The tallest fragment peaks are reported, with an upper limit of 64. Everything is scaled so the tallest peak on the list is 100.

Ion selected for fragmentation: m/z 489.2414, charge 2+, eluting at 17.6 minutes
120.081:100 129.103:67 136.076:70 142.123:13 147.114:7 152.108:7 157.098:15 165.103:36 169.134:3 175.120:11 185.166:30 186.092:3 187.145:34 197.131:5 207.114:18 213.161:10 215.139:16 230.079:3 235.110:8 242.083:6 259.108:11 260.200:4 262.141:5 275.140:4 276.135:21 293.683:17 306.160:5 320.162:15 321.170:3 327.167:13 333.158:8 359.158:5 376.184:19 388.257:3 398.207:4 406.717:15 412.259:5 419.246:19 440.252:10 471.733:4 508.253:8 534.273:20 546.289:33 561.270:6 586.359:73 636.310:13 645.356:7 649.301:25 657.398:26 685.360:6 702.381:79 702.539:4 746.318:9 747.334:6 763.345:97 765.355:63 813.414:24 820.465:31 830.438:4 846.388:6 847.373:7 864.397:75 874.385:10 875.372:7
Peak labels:
ion	m/z
y1	175.120
a2	187.145
b2-H2O	197.131
b2	215.139
y2	306.160
y3	419.246
y4	534.273
y5	649.301
y6-NH3	746.318
y6	763.345
y7-H2O	846.388
y7-NH3	847.373
y7	864.397
Assignment: LTNDDLMR
Estimated confidence: 99%
PTMs: none
Calculated monoisotopic mass: 976.4648 Da
Precursor error: +3.5 ppm
Intensity explained: 25%
Cleavages seen: 7 of 7
Precursor neutral mass: 976.468 Da
Another precursor seems to contribute: FQGVGINDK, 2+, precursor 489.26. Ions: y1 147.114, y2 262.141, b2 276.135, b3 333.158, y3 376.184, y5 546.289, y6 645.356, y7 702.381, y8 830.438

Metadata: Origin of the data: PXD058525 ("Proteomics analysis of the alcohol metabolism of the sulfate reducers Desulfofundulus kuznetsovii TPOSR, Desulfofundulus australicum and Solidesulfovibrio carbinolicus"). The sample: material: cells; genotype: wild type; treatment: electron donor: methanol; dose: 20 mM; medium: sulfate basal medium with cobalt and vitamin B12; time: mid-exponential phase. enzyme=trypsin. The spectra come from Orbitrap Exploris 480, and fragmentation was by HCD.